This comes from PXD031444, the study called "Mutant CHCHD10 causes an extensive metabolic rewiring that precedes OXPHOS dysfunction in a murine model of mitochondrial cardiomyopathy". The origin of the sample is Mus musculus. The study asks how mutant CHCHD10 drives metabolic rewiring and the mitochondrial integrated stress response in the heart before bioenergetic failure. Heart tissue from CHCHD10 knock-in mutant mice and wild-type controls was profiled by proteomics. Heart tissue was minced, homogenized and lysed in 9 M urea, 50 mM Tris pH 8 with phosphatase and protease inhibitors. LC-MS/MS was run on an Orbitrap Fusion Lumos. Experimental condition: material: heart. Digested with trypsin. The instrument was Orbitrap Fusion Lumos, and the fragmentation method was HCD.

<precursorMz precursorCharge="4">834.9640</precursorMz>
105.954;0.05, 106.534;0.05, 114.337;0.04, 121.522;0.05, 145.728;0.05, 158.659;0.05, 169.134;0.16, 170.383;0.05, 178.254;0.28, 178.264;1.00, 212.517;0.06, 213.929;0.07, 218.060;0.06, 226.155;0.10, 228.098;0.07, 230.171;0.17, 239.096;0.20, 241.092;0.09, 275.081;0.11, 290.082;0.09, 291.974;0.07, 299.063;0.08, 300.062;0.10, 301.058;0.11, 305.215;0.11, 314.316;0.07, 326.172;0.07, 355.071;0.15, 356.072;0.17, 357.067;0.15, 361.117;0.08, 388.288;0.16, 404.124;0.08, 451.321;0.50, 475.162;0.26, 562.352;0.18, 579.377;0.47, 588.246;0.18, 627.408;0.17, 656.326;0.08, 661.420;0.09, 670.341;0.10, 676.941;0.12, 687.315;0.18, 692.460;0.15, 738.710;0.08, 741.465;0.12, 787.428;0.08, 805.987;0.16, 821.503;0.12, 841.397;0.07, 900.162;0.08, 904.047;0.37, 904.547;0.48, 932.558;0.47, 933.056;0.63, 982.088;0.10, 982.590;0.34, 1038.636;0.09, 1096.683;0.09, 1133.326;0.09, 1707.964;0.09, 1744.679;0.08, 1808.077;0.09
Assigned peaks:
451.321  y1 +K(tmtpro)
579.377  y2 +Q
692.460  y3 +L
821.503  y4 +E
627.408  y5 2+ +K(tmtpro)
676.941  y6 2+ +V
741.465  y7 2+ +E
805.987  y8 2+ +E
904.047  y10 2+ +PV
932.558  y11 2+ +G
982.088  y12 2+ +V
1038.636  y13 2+ +L
275.081  b3 +GGC(cam)
404.124  b4 +E
475.162  b5 +A
588.246  b6 +I
687.315  b7 +V
562.352  y2-NH3
326.172  int. PVE
361.117  int. C(cam)EA
661.420  int. EVK(tmtpro)
305.215  whole tag
904.547  y10 2+ iso1
933.056  y11 2+ iso1
Interpretation: GGC(cam)EAIVDTGTSLLVGPVEEVK(tmtpro)ELQK(tmtpro) - firm
Explained intensity: 51% | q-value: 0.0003 | Neutral mass: 3335.827 Da | Order taken from the database: G1-C3, D8-L13, P17-V18